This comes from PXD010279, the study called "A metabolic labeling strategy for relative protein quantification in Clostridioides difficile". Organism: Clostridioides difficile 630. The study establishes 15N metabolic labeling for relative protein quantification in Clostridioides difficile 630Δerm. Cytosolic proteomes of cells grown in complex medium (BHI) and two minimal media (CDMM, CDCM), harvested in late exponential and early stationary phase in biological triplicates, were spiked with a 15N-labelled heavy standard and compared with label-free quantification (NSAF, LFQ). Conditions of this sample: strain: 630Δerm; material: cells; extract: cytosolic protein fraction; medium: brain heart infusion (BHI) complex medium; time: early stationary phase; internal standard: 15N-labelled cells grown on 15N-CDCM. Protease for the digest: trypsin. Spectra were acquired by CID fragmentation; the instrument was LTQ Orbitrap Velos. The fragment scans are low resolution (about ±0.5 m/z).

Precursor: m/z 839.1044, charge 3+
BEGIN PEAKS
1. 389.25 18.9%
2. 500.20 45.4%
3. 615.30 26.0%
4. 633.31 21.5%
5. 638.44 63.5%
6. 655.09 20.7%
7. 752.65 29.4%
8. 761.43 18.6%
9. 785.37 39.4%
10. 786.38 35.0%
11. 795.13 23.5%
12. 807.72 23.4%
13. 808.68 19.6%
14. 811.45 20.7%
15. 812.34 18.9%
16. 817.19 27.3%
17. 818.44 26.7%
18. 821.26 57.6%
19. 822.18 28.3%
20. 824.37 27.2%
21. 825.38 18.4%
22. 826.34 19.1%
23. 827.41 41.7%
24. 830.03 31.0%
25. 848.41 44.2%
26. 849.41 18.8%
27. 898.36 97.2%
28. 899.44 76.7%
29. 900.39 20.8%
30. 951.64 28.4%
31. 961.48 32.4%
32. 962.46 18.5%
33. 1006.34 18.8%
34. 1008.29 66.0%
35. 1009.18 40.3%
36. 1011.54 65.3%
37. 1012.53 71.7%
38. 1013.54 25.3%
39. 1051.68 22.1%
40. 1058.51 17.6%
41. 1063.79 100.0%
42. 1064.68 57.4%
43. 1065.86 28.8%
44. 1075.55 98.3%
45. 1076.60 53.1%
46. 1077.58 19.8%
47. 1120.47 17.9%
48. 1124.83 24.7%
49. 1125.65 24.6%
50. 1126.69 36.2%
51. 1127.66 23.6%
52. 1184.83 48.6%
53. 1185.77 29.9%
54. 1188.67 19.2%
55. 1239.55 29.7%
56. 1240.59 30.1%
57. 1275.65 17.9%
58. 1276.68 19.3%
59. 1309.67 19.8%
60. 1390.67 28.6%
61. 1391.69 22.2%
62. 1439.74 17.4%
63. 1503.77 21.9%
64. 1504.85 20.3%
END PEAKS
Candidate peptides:
1. RLDDN[+0.9840]GNIILDSINISKEDLEK [0.50]
2. RLDDNGN[+0.9840]IILDSINISKEDLEK [0.35]
3. anything else [0.15]
Protein's organism: Clostridioides difficile
Fragment matches under the best match: y3 at 389.25; b4 at 500.20; b5 or y5-H2O at 615.30; y5 at 633.31; y11(2+) at 638.44; y13(2+) at 752.65; y6 at 761.43; y7 at 848.41; y7 13C at 849.41; y8 at 961.48; y8 13C at 962.46; y18(2+) at 1008.29; b9 at 1012.53; b9 13C at 1013.54; y9-NH3 at 1058.51; b19(2+) at 1063.79; y9 at 1075.55; y9 13C at 1076.60; b20(2+) at 1120.47; b21(2+) at 1184.83; y10 at 1188.67; b11 at 1240.59; y11 at 1275.65; b12-H2O at 1309.67; y12 at 1390.67; y12 13C at 1391.69; y13 at 1503.77; y13 13C at 1504.85